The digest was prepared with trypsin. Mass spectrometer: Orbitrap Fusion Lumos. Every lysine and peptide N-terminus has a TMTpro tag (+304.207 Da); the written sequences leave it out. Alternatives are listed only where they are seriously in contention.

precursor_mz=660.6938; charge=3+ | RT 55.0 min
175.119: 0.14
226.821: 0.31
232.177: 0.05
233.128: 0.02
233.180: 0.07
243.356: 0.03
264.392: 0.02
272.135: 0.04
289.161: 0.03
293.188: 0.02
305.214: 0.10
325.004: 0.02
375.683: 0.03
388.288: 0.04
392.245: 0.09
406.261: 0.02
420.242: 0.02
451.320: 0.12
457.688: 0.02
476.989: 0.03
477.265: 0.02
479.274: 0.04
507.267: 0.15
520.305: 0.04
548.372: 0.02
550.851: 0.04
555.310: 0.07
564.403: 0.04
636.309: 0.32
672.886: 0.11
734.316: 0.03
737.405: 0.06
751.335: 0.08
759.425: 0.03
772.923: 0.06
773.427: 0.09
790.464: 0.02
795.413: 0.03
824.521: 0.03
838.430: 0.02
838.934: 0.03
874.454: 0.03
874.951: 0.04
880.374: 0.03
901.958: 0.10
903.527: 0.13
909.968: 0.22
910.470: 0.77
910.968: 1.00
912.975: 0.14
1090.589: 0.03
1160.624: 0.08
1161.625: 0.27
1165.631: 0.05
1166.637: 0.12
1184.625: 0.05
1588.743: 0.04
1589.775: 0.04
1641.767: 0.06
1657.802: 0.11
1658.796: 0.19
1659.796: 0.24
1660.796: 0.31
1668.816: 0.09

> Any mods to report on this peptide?
No reportable modification.

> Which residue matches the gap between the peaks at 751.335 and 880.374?
Peak-to-peak difference 129.039; matches glutamate (E), residue mass 129.043.

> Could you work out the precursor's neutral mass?
The neutral mass is 1979.060 Da, from (m/z − 1.00728) × 3.

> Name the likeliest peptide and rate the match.
* SYLKEDEAFNR | almost certain

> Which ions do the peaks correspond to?
y1 at 175.119, y2 at 289.161, y4 at 507.267, y5 at 636.309, y6 at 751.335, y7 at 880.374, b1 at 392.245, b2 at 555.310, b4^2 at 550.851, b6^2 at 672.886, b7^2 at 737.405, b8^2 at 772.923, y2-NH3 at 272.135, y6-NH3 at 734.316, tag ion at 305.214, b8^2 isotope at 773.427

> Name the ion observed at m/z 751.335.
The identity of the m/z 751.335 peak is y6: the last 6 residues (DEAFNR), charge 1+.

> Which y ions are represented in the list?
y1, y2, y4, y5, y6 and y7.

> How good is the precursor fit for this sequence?
The theoretical value, m/z 660.6943, yields a relative error of -0.7 ppm.

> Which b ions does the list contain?
b1, b2, b4, b6, b7 and b8.